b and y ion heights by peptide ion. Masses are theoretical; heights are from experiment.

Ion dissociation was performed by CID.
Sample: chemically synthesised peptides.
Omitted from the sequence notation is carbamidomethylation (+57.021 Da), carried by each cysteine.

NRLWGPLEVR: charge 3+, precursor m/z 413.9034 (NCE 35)
• 136.079 → 15 = b2^2+;
• 175.119 → 159 = y1;
• 202.119 → 24 = y3^2+;
• 258.661 → 37 = y4^2+;
• 271.151 → 874 = b2;
• 274.187 → 879 = y2;
• 285.661 → 1693 = b4^2+;
• 307.187 → 10000 = y5^2+;
• 314.172 → 1803 = b5^2+;
• 335.698 → 4297 = y6^2+;
• 362.698 → 1995 = b6^2+;
• 384.235 → 767 = b3;
• 403.230 → 2908 = y3;
• 419.240 → 95 = b7^2+;
• 428.737 → 751 = y7^2+;
• 483.761 → 925 = b8^2+;
• 485.279 → 797 = y8^2+;
• 516.314 → 1598 = y4;
• 533.296 → 131 = b9^2+;
• 563.330 → 153 = y9^2+;
• 570.315 → 2051 = b4;
• 613.367 → 1633 = y5;
• 627.336 → 4395 = b5;
• 670.388 → 1373 = y6;
• 724.389 → 14 = b6;
• 837.473 → 48 = b7;
• 856.468 → 13 = y7;
• 966.516 → 14 = b8

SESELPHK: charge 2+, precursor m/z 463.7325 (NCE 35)
• 147.113 → 416 = y1;
• 217.082 → 3044 = b2;
• 284.172 → 279 = y2;
• 304.114 → 411 = b3;
• 312.179 → 97 = y5^2+;
• 355.695 → 2627 = y6^2+;
• 381.224 → 2524 = y3;
• 420.217 → 586 = y7^2+;
• 433.157 → 498 = b4;
• 494.309 → 1429 = y4;
• 546.241 → 615 = b5;
• 623.351 → 1154 = y5;
• 643.293 → 97 = b6;
• 710.383 → 10000 = y6;
• 780.352 → 1434 = b7;
• 839.426 → 60 = y7

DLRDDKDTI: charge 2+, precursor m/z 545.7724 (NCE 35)
• 229.118 → 152 = b2;
• 233.150 → 729 = y2;
• 296.153 → 18 = y5^2+;
• 308.140 → 27 = b5^2+;
• 348.177 → 67 = y3;
• 372.188 → 407 = b6^2+;
• 385.219 → 575 = b3;
• 429.701 → 1267 = b7^2+;
• 431.717 → 889 = y7^2+;
• 476.271 → 564 = y4;
• 480.225 → 5000 = b8^2+;
• 488.259 → 10000 = y8^2+;
• 500.246 → 1227 = b4;
• 591.298 → 341 = y5;
• 615.273 → 829 = b5;
• 706.325 → 177 = y6;
• 743.368 → 1649 = b6;
• 858.395 → 1417 = b7;
• 862.427 → 119 = y7;
• 959.443 → 92 = b8

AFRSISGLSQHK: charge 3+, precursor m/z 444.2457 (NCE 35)
• 147.113 → 500 = y1;
• 188.111 → 14 = b3^2+;
• 206.619 → 28 = y3^2+;
• 219.113 → 243 = b2;
• 231.627 → 98 = b4^2+;
• 250.135 → 1857 = y4^2+;
• 284.172 → 1115 = y2;
• 288.169 → 343 = b5^2+;
• 306.677 → 1384 = y5^2+;
• 331.685 → 450 = b6^2+;
• 335.188 → 3110 = y6^2+;
• 360.195 → 892 = b7^2+;
• 375.214 → 316 = b3;
• 378.704 → 4788 = y7^2+;
• 412.230 → 1147 = y3;
• 416.737 → 1237 = b8^2+;
• 435.246 → 2460 = y8^2+;
• 460.253 → 742 = b9^2+;
• 462.246 → 723 = b4;
• 478.762 → 297 = y9^2+;
• 499.262 → 10000 = y4;
• 524.283 → 424 = b10^2+;
• 556.812 → 2090 = y10^2+;
• 575.330 → 3667 = b5;
• 592.812 → 1672 = b11^2+;
• 612.346 → 1278 = y5;
• 630.346 → 1445 = y11^2+;
• 662.362 → 1865 = b6;
• 669.368 → 3171 = y6;
• 719.383 → 4768 = b7;
• 756.400 → 1843 = y7;
• 832.468 → 941 = b8;
• 869.484 → 45 = y8;
• 919.500 → 70 = b9;
• 1047.558 → 334 = b10

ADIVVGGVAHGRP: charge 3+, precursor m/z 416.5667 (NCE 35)
• 165.100 → 1 = y3^2+;
• 187.071 → 976 = b2;
• 233.630 → 42 = y4^2+;
• 269.148 → 91 = y5^2+;
• 272.172 → 359 = y2;
• 300.155 → 2148 = b3;
• 318.682 → 137 = y6^2+;
• 329.193 → 321 = y3;
• 347.193 → 955 = y7^2+;
• 375.704 → 4419 = y8^2+;
• 399.224 → 2505 = b4;
• 425.238 → 7979 = y9^2+;
• 460.253 → 23 = b10^2+;
• 466.252 → 291 = y4;
• 474.772 → 10000 = y10^2+;
• 488.764 → 65 = b11^2+;
• 498.292 → 1306 = b5;
• 531.314 → 6104 = y11^2+;
• 537.289 → 414 = y5;
• 555.314 → 213 = b6;
• 588.828 → 508 = y12^2+;
• 612.335 → 56 = b7;
• 636.358 → 21 = y6;
• 693.379 → 38 = y7;
• 711.404 → 16 = b8;
• 750.401 → 41 = y8;
• 849.469 → 8 = y9;
• 919.500 → 2 = b10

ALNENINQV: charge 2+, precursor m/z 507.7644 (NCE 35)
• 185.128 → 314 = b2;
• 246.145 → 1565 = y2;
• 299.171 → 277 = b3;
• 360.188 → 9417 = y3;
• 428.214 → 1077 = b4;
• 473.272 → 1988 = y4;
• 542.257 → 1272 = b5;
• 587.315 → 983 = y5;
• 655.341 → 10000 = b6;
• 716.357 → 321 = y6;
• 769.384 → 2166 = b7;
• 830.400 → 259 = y7;
• 897.442 → 3692 = b8

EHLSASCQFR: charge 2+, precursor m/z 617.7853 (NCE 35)
• 175.119 → 96 = y1;
• 267.109 → 2732 = b2;
• 269.635 → 23 = b5^2+;
• 322.187 → 475 = y2;
• 349.158 → 17 = y5^2+;
• 380.193 → 3208 = b3;
• 393.166 → 8 = b7^2+;
• 428.193 → 16 = y7^2+;
• 450.246 → 742 = y3;
• 457.195 → 21 = b8^2+;
• 467.225 → 523 = b4;
• 484.735 → 75 = y8^2+;
• 530.729 → 38 = b9^2+;
• 538.262 → 629 = b5;
• 553.264 → 1033 = y9^2+;
• 610.277 → 2239 = y4;
• 625.294 → 114 = b6;
• 697.309 → 5068 = y5;
• 768.346 → 3455 = y6;
• 785.325 → 111 = b7;
• 855.378 → 10000 = y7;
• 913.383 → 168 = b8;
• 968.462 → 7061 = y8;
• 1060.452 → 274 = b9;
• 1105.521 → 7 = y9

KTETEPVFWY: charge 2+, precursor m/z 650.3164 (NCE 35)
• 182.081 → 53 = y1;
• 230.150 → 52 = b2;
• 295.145 → 667 = b5^2+;
• 359.193 → 82 = b3;
• 368.160 → 1914 = y2;
• 393.206 → 36 = b7^2+;
• 460.240 → 535 = b4;
• 515.229 → 1257 = y3;
• 559.779 → 10000 = b9^2+;
• 589.283 → 3467 = b5;
• 614.297 → 580 = y4;
• 686.336 → 107 = b6;
• 711.350 → 2708 = y5;
• 785.404 → 2308 = b7;
• 840.393 → 217 = y6;
• 932.472 → 5210 = b8;
• 941.440 → 154 = y7;
• 1070.483 → 52 = y8;
• 1118.552 → 2365 = b9;
• 1171.531 → 17 = y9

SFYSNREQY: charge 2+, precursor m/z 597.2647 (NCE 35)
• 182.081 → 941 = y1;
• 235.108 → 2834 = b2;
• 298.145 → 2 = y4^2+;
• 310.140 → 915 = y2;
• 355.167 → 28 = y5^2+;
• 378.177 → 12 = b6^2+;
• 398.171 → 2039 = b3;
• 439.182 → 437 = y3;
• 442.698 → 403 = b7^2+;
• 480.215 → 9600 = y7^2+;
• 485.203 → 791 = b4;
• 506.728 → 10000 = b8^2+;
• 553.749 → 392 = y8^2+;
• 599.246 → 8 = b5;
• 709.326 → 1824 = y5;
• 755.347 → 1676 = b6;
• 796.358 → 6201 = y6;
• 884.390 → 3228 = b7;
• 959.422 → 6685 = y7;
• 1012.448 → 3406 = b8;
• 1106.490 → 6 = y8

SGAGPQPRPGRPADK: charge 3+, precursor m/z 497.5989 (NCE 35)
• 145.061 → 450 = b2;
• 147.113 → 205 = y1;
• 216.098 → 443 = b3;
• 262.140 → 169 = y2;
• 273.119 → 492 = b4;
• 322.180 → 169 = y6^2+;
• 370.172 → 613 = b5;
• 424.722 → 1521 = b9^2+;
• 430.230 → 437 = y4;
• 448.757 → 1447 = y8^2+;
• 453.233 → 1171 = b10^2+;
• 498.231 → 524 = b6;
• 531.284 → 135 = b11^2+;
• 579.810 → 220 = b12^2+;
• 586.331 → 229 = y5;
• 595.283 → 317 = b7;
• 609.839 → 7153 = y11^2+;
• 615.329 → 286 = b13^2+;
• 638.349 → 10000 = y12^2+;
• 673.868 → 7319 = y13^2+;
• 740.405 → 249 = y7;
• 848.437 → 68 = b9

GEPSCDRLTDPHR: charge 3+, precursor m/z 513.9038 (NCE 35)
• 175.119 → 97 = y1;
• 187.071 → 686 = b2;
• 205.119 → 70 = y3^2+;
• 262.632 → 18 = y4^2+;
• 284.124 → 38 = b3;
• 312.178 → 36 = y2;
• 313.156 → 41 = y5^2+;
• 369.698 → 58 = y6^2+;
• 371.156 → 151 = b4;
• 401.661 → 53 = b7^2+;
• 409.231 → 574 = y3;
• 447.749 → 79 = y7^2+;
• 458.203 → 212 = b8^2+;
• 505.262 → 950 = y8^2+;
• 524.258 → 85 = y4;
• 531.187 → 57 = b5;
• 566.240 → 201 = b10^2+;
• 585.278 → 213 = y9^2+;
• 614.767 → 154 = b11^2+;
• 625.305 → 124 = y5;
• 628.794 → 211 = y10^2+;
• 646.214 → 83 = b6;
• 677.320 → 10000 = y11^2+;
• 683.296 → 56 = b12^2+;
• 738.389 → 39 = y6;
• 741.841 → 22 = y12^2+;
• 802.315 → 24 = b7;
• 894.490 → 8 = y7;
• 915.399 → 12 = b8;
• 1016.447 → 10 = b9;
• 1131.474 → 19 = b10;
• 1228.526 → 2 = b11

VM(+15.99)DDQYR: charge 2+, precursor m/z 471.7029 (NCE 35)
• 175.119 → 381 = y1;
• 247.111 → 2032 = b2;
• 291.138 → 8 = y4^2+;
• 338.182 → 296 = y2;
• 348.651 → 421 = y5^2+;
• 362.138 → 235 = b3;
• 422.169 → 1381 = y6^2+;
• 466.241 → 496 = y3;
• 477.165 → 99 = b4;
• 581.268 → 455 = y4;
• 605.224 → 204 = b5;
• 696.295 → 10000 = y5;
• 768.287 → 217 = b6;
• 843.330 → 440 = y6